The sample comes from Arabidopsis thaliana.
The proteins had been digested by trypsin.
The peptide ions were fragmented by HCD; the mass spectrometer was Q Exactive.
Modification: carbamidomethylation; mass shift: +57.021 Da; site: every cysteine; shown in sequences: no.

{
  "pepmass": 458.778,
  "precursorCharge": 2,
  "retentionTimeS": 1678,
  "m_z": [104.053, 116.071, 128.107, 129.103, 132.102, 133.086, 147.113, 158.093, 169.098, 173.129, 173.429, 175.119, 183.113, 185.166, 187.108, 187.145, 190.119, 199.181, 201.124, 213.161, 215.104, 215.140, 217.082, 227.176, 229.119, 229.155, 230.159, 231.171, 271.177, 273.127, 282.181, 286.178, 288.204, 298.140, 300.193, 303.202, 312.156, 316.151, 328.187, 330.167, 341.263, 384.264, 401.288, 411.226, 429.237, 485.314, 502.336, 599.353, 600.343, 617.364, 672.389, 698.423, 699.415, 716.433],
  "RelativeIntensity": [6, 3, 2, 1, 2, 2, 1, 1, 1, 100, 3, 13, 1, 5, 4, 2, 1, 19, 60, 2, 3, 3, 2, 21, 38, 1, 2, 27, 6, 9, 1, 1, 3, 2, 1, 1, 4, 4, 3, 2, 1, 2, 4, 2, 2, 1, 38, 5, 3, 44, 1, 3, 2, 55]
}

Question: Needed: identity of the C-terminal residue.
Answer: Arginine [R].

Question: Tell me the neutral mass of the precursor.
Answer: M = (m/z − 1.00728) × 2 = 915.541 Da.

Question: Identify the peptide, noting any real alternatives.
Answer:
1. SLVDTLIR [0.99]

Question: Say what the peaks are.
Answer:
158.093 y1-17
173.129 a2
175.119 y1
183.113 b2-18
185.166 LV-28 internal
187.108 VD-28 internal
187.145 TL-28 internal
199.181 LI-28 internal
201.124 b2
213.161 LV internal
215.104 VD internal
215.140 TL internal
217.082 DT internal
227.176 LI internal
271.177 y2-17
282.181 b3-18
288.204 y2
298.140 VDT-18 internal
300.193 b3
312.156 DTL-18 internal
316.151 VDT internal
328.187 LVD internal
330.167 DTL internal
384.264 y3-17
401.288 y3
429.237 LVDT internal
485.314 y4-17
502.336 y4
599.353 y5-18
600.343 y5-17
617.364 y5
698.423 y6-18
716.433 y6

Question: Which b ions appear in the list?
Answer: b2 and b3.

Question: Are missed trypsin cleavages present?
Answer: No, none.

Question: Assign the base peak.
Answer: The peak at m/z 173.129 is the ion a2, which here means the first 2 residues (SL), charge 1+, minus CO.